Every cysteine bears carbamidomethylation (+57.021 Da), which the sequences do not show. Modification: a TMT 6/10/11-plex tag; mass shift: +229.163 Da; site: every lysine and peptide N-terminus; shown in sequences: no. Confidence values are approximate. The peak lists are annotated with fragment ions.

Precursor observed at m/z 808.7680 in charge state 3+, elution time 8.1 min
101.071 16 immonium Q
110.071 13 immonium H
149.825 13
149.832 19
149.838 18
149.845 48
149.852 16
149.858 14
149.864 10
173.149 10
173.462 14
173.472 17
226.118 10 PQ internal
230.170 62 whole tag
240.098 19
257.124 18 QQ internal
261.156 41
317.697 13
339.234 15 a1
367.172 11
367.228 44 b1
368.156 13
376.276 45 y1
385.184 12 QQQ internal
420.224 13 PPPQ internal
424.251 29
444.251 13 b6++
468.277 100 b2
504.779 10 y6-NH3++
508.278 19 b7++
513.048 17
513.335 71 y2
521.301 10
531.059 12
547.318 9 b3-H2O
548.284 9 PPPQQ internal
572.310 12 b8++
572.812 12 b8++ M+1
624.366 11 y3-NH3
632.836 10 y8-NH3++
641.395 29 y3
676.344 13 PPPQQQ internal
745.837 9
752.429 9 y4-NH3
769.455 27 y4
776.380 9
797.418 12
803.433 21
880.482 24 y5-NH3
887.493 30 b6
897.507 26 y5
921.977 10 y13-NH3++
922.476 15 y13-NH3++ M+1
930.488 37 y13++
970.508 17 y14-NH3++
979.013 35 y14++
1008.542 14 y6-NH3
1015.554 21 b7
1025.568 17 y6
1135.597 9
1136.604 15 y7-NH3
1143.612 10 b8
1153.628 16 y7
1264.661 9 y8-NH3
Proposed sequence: HTPPPQQQQQQQQQHK (near certain, 99%)
Modifications: only the fixed ones; Formula: C98[13C]8H168N32[15N]2O31; Matched intensity: 69%; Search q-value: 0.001; Protein match: non-specific serine/threonine protein kinase (CTHT_0007100, G0RYL3); Location: 756-771; Organism: Chaetomium thermophilum; Observed mass: 2423.282 Da; Stretches of unproven order: P4-Q6

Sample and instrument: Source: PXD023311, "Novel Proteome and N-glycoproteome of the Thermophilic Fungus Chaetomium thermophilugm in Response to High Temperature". Sample from Thermochaetoides thermophila. Conditions of this sample: strain: CGMCC 3.17990; material: mycelium; medium: CCM medium; time: 3 days growth; temperature: 30, 50 and 55 °C mixed in one TMT set; fraction: 3. The proteins had been digested by trypsin. How were the spectra acquired? On Q Exactive Plus, using HCD.